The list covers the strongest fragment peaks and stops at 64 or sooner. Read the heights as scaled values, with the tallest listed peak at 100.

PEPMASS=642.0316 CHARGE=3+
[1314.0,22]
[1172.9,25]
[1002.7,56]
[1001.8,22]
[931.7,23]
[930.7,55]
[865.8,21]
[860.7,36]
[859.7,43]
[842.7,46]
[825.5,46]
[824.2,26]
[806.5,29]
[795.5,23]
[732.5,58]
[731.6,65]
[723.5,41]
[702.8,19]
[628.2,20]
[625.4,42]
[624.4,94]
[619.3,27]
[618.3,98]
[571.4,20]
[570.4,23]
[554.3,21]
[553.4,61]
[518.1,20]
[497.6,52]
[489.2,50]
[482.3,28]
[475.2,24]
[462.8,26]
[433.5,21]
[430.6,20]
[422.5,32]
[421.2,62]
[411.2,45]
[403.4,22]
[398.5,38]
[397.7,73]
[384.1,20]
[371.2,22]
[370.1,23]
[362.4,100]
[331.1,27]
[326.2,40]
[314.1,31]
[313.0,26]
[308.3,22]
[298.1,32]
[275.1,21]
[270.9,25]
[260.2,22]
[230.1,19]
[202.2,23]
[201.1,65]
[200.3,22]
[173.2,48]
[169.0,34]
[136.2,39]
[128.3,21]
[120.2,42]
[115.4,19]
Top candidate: VTPAEIAAAVAAQIEASALK (99%)
Chemical formula: C85H146N22O28
Precursor neutral mass: 1923.073 Da
Residues whose order the peaks leave open: V1-T2, A4-I6, A7-V10, E15-S17, L19-K20
What each peak is: 173.2 = a2; 201.1 = b2; 260.2 = y2; 298.1 = b3; 331.1 = y3; 430.6 = y8++; 489.2 = y5 or b11-H2O++; 497.6 = b11++; 618.3 = y6; 619.3 = y6 iso1; 731.6 = y7; 806.5 = b9-H2O; 824.2 = b18-H2O++; 859.7 = y8; 930.7 = y9; 931.7 = y9 iso1; 1001.8 = y10; 1314.0 = y14

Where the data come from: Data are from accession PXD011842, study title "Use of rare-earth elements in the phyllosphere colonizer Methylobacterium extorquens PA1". The material is from Methylorubrum extorquens PA1. Experimental condition: strain: PA1; material: bacterial cells. The peptides result from digestion with trypsin. Spectra were recorded on Orbitrap Fusion using HCD fragmentation. The fragment scans are low resolution (about ±0.5 m/z).